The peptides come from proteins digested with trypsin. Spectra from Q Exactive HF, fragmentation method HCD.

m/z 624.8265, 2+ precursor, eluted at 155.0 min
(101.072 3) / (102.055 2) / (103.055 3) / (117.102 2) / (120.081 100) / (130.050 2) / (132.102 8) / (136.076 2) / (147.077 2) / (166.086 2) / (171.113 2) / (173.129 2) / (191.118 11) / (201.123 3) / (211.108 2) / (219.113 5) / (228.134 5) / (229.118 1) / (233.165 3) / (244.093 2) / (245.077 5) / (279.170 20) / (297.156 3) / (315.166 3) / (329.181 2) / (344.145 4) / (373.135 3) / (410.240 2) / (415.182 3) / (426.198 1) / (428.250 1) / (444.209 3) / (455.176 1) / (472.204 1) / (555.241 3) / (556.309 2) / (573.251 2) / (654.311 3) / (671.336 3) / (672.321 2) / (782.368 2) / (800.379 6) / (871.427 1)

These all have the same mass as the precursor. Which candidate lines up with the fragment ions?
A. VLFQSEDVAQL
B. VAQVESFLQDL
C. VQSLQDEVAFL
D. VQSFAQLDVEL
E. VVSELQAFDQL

Best fit: C

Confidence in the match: near certain, 99%
Ions assigned: immonium Q 101.072 | immonium E 102.055 | immonium F 120.081 | y(1)+ 132.102 | internal-VA 171.113 | internal-SL-CO 173.129 | internal-AF-CO 191.118 | internal-SL 201.123 | b(2)-NH3+ 211.108 | internal-AF 219.113 | b(2)+ 228.134 | internal-EV 229.118 | internal-QD 244.093 | internal-DE 245.077 | y(2)+ 279.170 | b(3)-H2O+ 297.156 | b(3)+ 315.166 | internal-QSL 329.181 | internal-DEV 344.145 | internal-QDE 373.135 | b(4)-H2O+ 410.240 | internal-DEVA 415.182 | b(4)+ 428.250 | internal-SLQD 444.209 | internal-QDEV 472.204 | b(5)+ 556.309 | b(6)-NH3+ 654.311 | b(6)+ 671.336 | b(7)-H2O+ 782.368 | b(7)+ 800.379